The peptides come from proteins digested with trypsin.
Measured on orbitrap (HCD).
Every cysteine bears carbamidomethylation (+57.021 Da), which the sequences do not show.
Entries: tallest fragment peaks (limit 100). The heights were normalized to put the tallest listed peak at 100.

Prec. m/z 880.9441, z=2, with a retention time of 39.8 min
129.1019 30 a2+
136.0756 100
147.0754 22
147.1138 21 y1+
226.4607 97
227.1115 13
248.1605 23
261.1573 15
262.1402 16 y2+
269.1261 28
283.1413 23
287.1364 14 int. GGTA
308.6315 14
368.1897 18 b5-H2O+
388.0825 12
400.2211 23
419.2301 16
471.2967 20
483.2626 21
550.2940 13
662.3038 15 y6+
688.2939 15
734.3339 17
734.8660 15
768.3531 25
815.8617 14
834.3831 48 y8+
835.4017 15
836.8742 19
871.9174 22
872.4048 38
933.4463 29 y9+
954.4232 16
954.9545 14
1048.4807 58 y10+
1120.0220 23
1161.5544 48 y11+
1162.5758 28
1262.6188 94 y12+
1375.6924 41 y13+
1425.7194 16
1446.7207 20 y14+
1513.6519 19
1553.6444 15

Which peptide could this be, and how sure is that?
VGGTALTLDVTADDAVDK - 90%

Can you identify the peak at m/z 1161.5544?
The peak at m/z 1161.5544 is y11+: the last 11 residues (LDVTADDAVDK), charge 1+.

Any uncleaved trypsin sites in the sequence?
Zero.

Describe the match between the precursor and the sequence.
The calculated m/z is 880.9493, so the error is -5.9 ppm.

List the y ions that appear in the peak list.
y1, y2, y6, y8, y9, y10, y11, y12, y13 and y14.